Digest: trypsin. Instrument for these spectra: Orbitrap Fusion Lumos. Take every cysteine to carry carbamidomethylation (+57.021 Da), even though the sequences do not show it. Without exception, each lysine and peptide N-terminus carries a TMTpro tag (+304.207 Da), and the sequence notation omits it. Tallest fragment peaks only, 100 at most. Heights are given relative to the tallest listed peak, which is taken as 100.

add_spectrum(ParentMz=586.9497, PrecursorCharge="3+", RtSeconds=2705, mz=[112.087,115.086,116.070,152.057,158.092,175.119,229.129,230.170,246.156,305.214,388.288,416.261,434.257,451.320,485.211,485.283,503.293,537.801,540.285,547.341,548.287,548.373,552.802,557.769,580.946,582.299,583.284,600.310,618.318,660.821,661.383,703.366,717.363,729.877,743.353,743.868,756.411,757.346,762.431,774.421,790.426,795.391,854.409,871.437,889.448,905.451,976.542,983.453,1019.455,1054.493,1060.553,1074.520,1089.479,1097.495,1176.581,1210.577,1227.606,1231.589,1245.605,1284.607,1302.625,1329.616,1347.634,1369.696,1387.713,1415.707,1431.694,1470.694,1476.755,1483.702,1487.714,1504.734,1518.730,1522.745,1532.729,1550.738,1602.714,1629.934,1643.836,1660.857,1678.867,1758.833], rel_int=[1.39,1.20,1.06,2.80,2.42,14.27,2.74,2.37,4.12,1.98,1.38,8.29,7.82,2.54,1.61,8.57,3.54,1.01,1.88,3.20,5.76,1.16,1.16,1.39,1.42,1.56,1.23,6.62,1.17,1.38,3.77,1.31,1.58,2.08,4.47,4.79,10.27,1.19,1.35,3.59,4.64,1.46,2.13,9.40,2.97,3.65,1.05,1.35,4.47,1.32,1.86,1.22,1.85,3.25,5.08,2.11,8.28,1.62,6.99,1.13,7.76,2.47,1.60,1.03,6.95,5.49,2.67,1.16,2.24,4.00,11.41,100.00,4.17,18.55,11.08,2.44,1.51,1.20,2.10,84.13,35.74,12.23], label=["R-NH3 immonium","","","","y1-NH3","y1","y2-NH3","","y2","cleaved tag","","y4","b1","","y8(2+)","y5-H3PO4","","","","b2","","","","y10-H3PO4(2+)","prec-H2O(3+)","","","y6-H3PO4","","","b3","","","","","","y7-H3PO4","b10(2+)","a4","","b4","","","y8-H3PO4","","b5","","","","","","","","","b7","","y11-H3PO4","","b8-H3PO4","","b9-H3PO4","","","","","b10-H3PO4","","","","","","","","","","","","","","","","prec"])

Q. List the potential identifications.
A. ELNEDRDS[+79.9663]GIAR
Estimated probability: 0.99

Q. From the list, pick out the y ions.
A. y1, y2, y4 and y8.

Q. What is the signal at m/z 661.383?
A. It is b3 at m/z 661.383: the first 3 residues (ELN), charge 1+.